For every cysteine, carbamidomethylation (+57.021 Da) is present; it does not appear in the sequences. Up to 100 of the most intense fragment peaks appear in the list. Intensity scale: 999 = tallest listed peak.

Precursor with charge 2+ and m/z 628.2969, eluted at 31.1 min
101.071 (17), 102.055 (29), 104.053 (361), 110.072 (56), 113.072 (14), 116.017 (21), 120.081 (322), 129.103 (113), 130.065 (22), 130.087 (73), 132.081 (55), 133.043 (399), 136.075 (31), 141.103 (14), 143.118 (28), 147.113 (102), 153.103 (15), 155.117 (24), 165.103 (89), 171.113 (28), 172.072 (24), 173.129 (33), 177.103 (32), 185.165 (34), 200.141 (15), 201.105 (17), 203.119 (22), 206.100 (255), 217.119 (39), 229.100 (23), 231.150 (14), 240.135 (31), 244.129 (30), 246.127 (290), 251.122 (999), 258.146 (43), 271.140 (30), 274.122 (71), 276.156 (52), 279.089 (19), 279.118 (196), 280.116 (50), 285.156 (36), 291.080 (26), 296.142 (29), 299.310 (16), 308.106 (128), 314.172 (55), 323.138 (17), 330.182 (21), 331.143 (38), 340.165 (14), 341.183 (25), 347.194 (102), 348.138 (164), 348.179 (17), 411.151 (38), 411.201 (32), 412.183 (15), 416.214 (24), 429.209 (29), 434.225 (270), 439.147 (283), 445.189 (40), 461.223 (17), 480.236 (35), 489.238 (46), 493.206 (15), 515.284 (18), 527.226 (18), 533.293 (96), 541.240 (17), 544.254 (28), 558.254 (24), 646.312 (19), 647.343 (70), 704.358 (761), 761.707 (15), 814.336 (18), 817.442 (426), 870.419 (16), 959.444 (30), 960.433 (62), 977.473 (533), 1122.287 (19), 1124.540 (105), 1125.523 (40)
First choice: MFCIGNVSAEK
Estimated confidence: very strong
Also possible: none
Modifications: only the fixed ones
Calculated mass: 1254.5737 Da
Mass error: +4.4 ppm
Backbone bonds with an ion: 10 of 10
Organism: Anaerostipes caccae
Observed mass: 1254.579 Da
Order not fixed by the main ion series: none
Peak annotations:
- 102.055: Imm-E
- 104.053: Imm-M
- 120.081: Imm-F
- 129.103: y1-H2O
- 130.087: y1-NH3
- 133.043: Imm-C(cam)
- 143.118: IG-CO internal
- 147.113: y1
- 171.113: IG internal
- 172.072: GN internal
- 246.127: CI-CO internal
- 251.122: a2
- 258.146: y2-H2O
- 271.140: GNV internal
- 274.122: CI internal
- 276.156: y2
- 279.118: b2
- 285.156: IGN internal
- 308.106: FC internal
- 331.143: CIG internal
- 347.194: y3
- 411.151: a3
- 416.214: y4-H2O
- 434.225: y4
- 439.147: b3
- 445.189: CIGN internal
- 480.236: y9-H2O²⁺
- 489.238: y9²⁺
- 515.284: y5-H2O
- 533.293: y5
- 647.343: y6
- 704.358: y7
- 817.442: y8
- 977.473: y9
- 1124.540: y10

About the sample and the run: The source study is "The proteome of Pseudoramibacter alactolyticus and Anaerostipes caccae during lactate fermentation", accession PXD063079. Organisms in this study: Anaerostipes caccae and Pseudoramibacter alactolyticus. Protein cleavage by trypsin. MS instrument: Q Exactive | fragmentation: HCD.